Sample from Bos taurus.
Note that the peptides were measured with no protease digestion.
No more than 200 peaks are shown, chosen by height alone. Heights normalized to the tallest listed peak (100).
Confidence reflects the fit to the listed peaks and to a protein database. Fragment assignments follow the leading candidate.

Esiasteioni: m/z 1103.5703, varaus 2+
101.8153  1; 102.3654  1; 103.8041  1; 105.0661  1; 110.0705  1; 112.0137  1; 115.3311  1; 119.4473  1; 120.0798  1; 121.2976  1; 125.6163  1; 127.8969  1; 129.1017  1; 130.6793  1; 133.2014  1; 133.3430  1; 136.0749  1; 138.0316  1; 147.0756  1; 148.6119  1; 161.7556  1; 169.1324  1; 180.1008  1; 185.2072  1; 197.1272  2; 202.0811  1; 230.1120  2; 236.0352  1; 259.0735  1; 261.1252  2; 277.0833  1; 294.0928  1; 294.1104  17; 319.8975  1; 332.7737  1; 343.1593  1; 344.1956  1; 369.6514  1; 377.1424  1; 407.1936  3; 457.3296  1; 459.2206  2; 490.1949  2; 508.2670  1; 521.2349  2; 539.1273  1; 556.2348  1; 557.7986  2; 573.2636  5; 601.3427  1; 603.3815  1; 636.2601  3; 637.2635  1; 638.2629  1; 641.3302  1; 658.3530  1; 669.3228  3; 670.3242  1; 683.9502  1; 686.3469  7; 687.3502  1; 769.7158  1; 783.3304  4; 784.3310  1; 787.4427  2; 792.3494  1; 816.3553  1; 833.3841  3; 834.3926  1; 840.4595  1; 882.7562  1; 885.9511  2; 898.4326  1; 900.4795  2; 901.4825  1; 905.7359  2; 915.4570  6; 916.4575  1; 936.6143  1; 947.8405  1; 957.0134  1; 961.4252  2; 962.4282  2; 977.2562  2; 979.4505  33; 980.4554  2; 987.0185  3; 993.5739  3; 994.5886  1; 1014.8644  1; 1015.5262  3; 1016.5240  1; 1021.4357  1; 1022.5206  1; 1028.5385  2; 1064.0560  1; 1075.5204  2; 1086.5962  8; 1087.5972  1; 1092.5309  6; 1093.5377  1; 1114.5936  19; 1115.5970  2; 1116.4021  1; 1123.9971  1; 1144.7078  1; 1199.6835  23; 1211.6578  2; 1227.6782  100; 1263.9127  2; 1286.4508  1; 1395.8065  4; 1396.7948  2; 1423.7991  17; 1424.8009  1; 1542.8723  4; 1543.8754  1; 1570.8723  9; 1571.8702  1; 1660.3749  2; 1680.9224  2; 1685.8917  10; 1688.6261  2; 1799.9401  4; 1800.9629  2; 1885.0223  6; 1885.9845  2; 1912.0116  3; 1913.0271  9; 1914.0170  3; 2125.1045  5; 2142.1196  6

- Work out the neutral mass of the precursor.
  Using (m/z − 1.00728) × 2, the mass is 2205.126 Da.

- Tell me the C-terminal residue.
  Glutamine, written Q.

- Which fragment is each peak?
  147.08  y1
294.11  y2
407.19  y3
521.23  y4
636.26  y5
783.33  y6
979.45  y8
1092.53  y9
601.34  b5
787.44  b7
1015.53  b9
508.27  b9^2+
1114.59  b10
557.80  b10^2+
1227.68  b11
1423.80  b13
1570.87  b14
1685.89  b15
1799.94  b16
900.48  b16^2+
1913.03  b17
957.01  b17^2+
230.11  y2-CH4SO
277.08  y2-NH3
915.46  y8-CH4SO
1028.54  y9-CH4SO
1086.60  a10
1199.68  a11
1395.81  a13
1542.87  a14
1885.02  a17
169.13  internal PV-CO
197.13  internal PV
261.13  internal LM[+15.9949]
343.16  internal DNL
344.20  internal PVF
377.14  internal FDN
459.22  internal PVFD
490.19  internal DNLM[+15.9949]
573.26  internal PVFDN
686.35  internal PVFDNL
120.08  immonium F
136.07  immonium Y
637.26  y5 13C
638.26  y5 13C2
687.35  internal PVFDNL 13C
784.33  y6 13C
916.46  y8-CH4SO 13C
980.46  y8 13C
1016.52  b9 13C
1087.60  a10 13C
1093.54  y9 13C
1115.60  b10 13C
1424.80  b13 13C
1543.88  a14 13C
1571.87  b14 13C
1914.02  b17 13C

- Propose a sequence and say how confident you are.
  AYPRISVNNVLPVFDNLM[+15.9949]Q (firm, 99%)

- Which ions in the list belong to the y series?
  y1, y2, y3, y4, y5, y6, y8 and y9.